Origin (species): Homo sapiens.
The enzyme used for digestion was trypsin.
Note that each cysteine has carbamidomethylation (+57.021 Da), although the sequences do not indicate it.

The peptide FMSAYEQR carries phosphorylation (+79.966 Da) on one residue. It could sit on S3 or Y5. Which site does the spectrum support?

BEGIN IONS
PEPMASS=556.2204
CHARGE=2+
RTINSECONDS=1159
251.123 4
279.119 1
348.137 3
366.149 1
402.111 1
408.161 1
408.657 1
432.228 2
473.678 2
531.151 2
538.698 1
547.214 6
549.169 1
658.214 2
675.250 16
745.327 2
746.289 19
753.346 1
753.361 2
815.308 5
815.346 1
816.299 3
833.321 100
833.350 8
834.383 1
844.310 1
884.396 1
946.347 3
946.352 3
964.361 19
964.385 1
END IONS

So it is Y5: FMSAY(+79.97)EQR. The ion evidence from b3 at 366.149, y4 at 675.250 and y5 at 746.289 matches a modified Y5 and not a modification on S3.

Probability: 99%
Peak annotations: {"y4": 675.250, "y5": 746.289, "y6": 833.321, "y7": 964.361, "b2": 279.119, "b3": 366.149, "y6-H2O": 815.308, "y6-NH3": 816.299, "y6-H2O++": 408.161, "y7-H2O": 946.347, "y7-H2O++": 473.678, "b3-H2O": 348.137, "a2": 251.123, "precursor-H2O++": 547.214, "int. SAY(+79.97)E": 531.151}